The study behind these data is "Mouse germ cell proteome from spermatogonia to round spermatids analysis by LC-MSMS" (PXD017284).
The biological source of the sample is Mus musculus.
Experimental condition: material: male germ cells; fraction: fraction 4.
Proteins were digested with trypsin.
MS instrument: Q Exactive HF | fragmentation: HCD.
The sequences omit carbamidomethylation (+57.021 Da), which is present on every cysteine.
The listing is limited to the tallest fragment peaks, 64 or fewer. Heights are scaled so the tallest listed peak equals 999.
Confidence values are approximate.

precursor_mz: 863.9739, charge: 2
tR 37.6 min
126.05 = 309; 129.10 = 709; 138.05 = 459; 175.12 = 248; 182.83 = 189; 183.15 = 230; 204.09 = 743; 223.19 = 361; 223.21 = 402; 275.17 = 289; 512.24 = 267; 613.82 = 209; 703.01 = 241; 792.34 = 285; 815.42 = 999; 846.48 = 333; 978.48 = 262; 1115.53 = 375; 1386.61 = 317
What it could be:
  KAVTVLHYPGVTAN[Deamidated]GAK (likely)
Measured neutral mass: 1725.933 Da
Ion assignments: y3 (275.17), y9 (815.42), y10 (978.48), y11 (1115.53), y1-H2O (129.10)